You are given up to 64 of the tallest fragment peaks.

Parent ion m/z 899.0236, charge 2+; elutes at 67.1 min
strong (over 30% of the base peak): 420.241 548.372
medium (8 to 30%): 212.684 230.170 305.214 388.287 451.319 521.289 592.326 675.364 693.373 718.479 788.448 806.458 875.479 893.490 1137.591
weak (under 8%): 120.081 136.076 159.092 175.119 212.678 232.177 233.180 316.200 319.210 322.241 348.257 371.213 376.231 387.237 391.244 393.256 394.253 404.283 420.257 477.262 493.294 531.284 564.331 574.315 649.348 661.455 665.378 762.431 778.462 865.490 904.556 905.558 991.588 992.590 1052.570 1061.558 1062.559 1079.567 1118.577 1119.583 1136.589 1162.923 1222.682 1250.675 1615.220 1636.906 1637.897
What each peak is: 451.32 -> y1, 548.37 -> y2, 661.46 -> y3, 718.48 -> y4, 904.56 -> y5, 991.59 -> y6, 420.24 -> b1, 521.29 -> b2, 592.33 -> b3, 693.37 -> b4, 806.46 -> b5, 893.49 -> b6, 1079.57 -> b7, 1136.59 -> b8, 574.32 -> b3-H2O, 675.36 -> b4-H2O, 788.45 -> b5-H2O, 875.48 -> b6-H2O, 1061.56 -> b7-H2O, 1118.58 -> b8-H2O, 493.29 -> a2, 564.33 -> a3, 665.38 -> a4, 778.46 -> a5, 865.49 -> a6, 159.09 -> immonium W, 305.21 -> intact tag
Best match: [TMTpro]-DTATLSWGLPK[TMTpro]
Match confidence: firm
PTMs: a TMTpro tag on the N-terminus and a TMTpro tag on K11
Share of listed intensity explained: 67%
Bond coverage: 10 of 10
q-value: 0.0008
Measured neutral mass: 1796.033 Da

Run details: Sample source (organism): Rattus norvegicus. Sample details: material: whole brain. enzyme=trypsin. Mass spectrometer Orbitrap Fusion, fragmentation HCD.